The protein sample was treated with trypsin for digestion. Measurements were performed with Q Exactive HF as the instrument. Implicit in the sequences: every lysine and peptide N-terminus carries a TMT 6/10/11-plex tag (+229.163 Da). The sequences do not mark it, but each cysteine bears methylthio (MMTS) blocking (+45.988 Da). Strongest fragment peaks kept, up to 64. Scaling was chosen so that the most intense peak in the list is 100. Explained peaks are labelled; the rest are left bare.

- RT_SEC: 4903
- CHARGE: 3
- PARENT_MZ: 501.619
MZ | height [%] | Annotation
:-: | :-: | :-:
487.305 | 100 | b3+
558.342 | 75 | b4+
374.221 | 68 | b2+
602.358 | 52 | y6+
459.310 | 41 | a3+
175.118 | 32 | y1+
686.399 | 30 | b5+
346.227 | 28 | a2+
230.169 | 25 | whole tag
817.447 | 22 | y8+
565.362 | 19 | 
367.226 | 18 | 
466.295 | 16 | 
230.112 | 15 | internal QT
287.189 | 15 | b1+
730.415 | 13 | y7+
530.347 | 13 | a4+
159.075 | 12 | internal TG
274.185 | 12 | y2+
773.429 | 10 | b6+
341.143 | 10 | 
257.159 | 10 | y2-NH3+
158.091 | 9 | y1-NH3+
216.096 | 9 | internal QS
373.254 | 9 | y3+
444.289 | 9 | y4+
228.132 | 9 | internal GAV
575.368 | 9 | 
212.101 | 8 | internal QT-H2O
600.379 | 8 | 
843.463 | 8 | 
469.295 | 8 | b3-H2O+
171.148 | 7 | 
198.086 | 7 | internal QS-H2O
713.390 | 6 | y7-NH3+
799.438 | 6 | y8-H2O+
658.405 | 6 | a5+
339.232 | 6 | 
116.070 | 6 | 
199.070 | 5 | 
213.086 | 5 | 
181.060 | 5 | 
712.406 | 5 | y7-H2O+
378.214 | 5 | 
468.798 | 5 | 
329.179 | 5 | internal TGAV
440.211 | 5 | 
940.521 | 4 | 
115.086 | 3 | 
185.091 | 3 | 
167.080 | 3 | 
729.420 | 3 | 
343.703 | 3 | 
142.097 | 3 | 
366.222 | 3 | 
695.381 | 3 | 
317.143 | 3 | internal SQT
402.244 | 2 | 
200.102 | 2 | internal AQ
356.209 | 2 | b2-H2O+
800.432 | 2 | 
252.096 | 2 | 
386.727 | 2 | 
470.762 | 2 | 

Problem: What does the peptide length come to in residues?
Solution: It has 13 residues.

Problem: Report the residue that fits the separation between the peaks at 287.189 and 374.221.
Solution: The gap comes to 87.032. The residue that fits is serine (S), residue mass 87.032.

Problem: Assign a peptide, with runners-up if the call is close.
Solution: GSLAQSQTGAVVR [firm, 99%]

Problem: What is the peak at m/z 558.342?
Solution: The peak at m/z 558.342 is assigned to b4+, which represents the first 4 residues (GSLA), charge 1+.

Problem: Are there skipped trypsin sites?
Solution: There are none.

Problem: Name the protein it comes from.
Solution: Lysyl endopeptidase (Q7M135, Lysobacter enzymogenes), residues 94 to 106.